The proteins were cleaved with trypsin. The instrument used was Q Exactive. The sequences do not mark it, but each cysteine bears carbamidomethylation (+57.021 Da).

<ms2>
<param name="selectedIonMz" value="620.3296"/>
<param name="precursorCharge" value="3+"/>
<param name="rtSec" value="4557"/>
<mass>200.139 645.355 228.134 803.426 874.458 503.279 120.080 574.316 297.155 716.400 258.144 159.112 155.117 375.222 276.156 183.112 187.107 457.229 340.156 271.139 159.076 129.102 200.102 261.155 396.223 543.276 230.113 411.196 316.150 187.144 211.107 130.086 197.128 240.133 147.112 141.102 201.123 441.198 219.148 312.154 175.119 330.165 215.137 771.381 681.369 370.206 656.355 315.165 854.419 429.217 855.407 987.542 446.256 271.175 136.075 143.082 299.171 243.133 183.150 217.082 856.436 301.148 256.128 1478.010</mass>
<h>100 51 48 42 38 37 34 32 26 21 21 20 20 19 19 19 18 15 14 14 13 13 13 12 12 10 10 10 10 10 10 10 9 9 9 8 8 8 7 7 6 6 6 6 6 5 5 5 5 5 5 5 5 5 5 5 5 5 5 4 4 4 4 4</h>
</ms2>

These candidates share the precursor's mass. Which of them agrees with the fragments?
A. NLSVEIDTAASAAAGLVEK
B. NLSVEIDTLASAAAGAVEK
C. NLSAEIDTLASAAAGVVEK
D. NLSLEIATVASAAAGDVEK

Selected: B, NLSVEIDTLASAAAGAVEK. Count the b and y ions that match: 9 for A, 16 for B, 5 for C and 5 for D.

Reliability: 99%
Peaks accounted for:
  200.14 a2
  645.36 y7
  228.13 b2
  803.43 y9
  874.46 y10
  503.28 y5
  574.32 y6
  297.16 b3-H2O
  716.40 y8
  258.14 y2-H2O
  159.11 internal SV-CO
  375.22 y3
  276.16 y2
  183.11 internal LS-H2O
  187.11 internal SV
  457.23 internal VEID
  271.14 internal AAAG
  159.08 internal AS
  129.10 y1-H2O
  200.10 internal AAG
  396.22 b4-H2O
  543.28 b5
  230.11 internal ASA
  316.15 internal SVE
  187.14 internal TL-CO
  211.11 b2-NH3
  130.09 y1-NH3
  197.13 internal TL-H2O
  147.11 y1
  201.12 internal LS
  312.15 internal IDT-H2O
  330.17 internal IDT
  215.14 internal TL
  771.38 b7
  656.36 b6
  315.17 b3
  854.42 b8-H2O
  429.22 y10-NH3²⁺
  855.41 b8-NH3
  987.54 y11
  446.26 y4
  143.08 internal AA
  299.17 internal AGAV
  243.13 internal EI
  217.08 internal DT
  856.44 y10-H2O
  301.15 internal ASAA